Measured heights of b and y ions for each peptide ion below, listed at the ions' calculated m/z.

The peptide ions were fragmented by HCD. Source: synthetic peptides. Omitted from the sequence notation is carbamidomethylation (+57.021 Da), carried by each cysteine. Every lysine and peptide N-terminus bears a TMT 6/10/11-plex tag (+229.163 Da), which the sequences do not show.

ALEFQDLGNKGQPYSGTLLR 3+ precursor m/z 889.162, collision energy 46
175.119 609 y(1)
288.203 90 y(2)
301.207 999 b(1)
401.287 50 y(3)
414.291 500 b(2)
502.335 40 y(4)
543.334 799 b(3)
559.356 100 y(5)
646.388 80 y(6)
690.402 190 b(4)
787.951 30 b(10)++
809.452 50 y(7)
810.457 50 y(13)++
816.461 40 b(11)++
818.461 90 b(5)
866.999 50 y(14)++
880.491 30 b(12)++
906.504 210 y(8)
933.488 340 b(6)
1034.563 20 y(9)
1046.572 50 b(7)
1091.584 90 y(10)
1217.636 30 b(9)

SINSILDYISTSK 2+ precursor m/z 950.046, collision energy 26
317.202 140 b(1)
376.276 240 y(1)
430.286 230 b(2)
463.308 170 y(2)
544.329 150 b(3)
564.355 170 y(3)
631.361 150 b(4)
651.387 470 y(4)
744.445 370 b(5)
764.472 190 y(5)
857.529 250 b(6)
927.535 999 y(6)
972.556 899 b(7)
1042.562 290 y(7)
1135.620 200 b(8)
1155.646 340 y(8)
1248.704 280 b(9)
1268.730 110 y(9)
1335.736 90 b(10)
1355.762 100 y(10)
1436.783 40 b(11)
1469.805 140 y(11)
1523.815 50 b(12)
1582.889 40 y(12)

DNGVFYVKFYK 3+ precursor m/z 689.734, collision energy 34
345.197 539 b(1)
376.276 999 y(1)
459.240 170 b(2)
516.262 170 b(3)
522.336 430 y(4)++
539.339 460 y(2)
571.871 360 y(5)++
615.330 390 b(4)
653.402 360 y(6)++
686.407 719 y(3)
691.398 929 b(8)++
726.936 370 y(7)++
762.398 310 b(5)
764.932 270 b(9)++
776.471 80 y(8)++
804.981 140 y(9)++
846.464 190 b(10)++
862.003 360 y(10)++
925.462 230 b(6)
1024.530 180 b(7)
1043.665 140 y(4)
1142.734 70 y(5)

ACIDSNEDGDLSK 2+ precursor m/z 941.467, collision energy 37
301.207 519 b(1)
376.276 509 y(1)
432.237 10 y(6)++
461.238 749 b(2)
463.308 480 y(2)
574.322 230 b(3)
576.392 849 y(3)
689.349 999 b(4)
691.419 80 y(4)
748.440 649 y(5)
776.381 130 b(5)
863.467 170 y(6)
890.424 150 b(6)
992.510 90 y(7)
1019.467 120 b(7)
1106.553 60 y(8)
1134.494 340 b(8)
1191.515 30 b(9)
1193.585 260 y(9)
1306.542 320 b(10)
1308.612 120 y(10)
1419.626 50 b(11)
1421.696 40 y(11)
1506.658 40 b(12)
1581.726 50 y(12)

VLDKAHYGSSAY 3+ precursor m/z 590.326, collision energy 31
182.081 180 y(1)
253.118 70 y(2)
329.239 40 b(1)
340.150 10 y(3)
442.323 20 b(2)
457.807 60 b(4)++
484.204 10 y(5)
493.326 559 b(5)++
557.350 120 b(3)
561.855 999 b(6)++
606.814 10 y(9)++
643.387 160 b(7)++
647.267 30 y(6)
671.898 150 b(8)++
715.414 130 b(9)++
758.930 110 b(10)++
784.326 20 y(7)
794.448 100 b(11)++
985.645 10 b(5)

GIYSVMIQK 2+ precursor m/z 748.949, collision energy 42
287.192 999 b(1)
376.276 629 y(1)
400.276 689 b(2)
504.334 450 y(2)
563.339 509 b(3)
617.418 280 y(3)
650.371 889 b(4)
748.459 290 y(4)
749.440 869 b(5)
847.527 70 y(5)
880.480 490 b(6)
934.559 110 y(6)
993.564 110 b(7)
1097.623 70 y(7)
1121.623 40 b(8)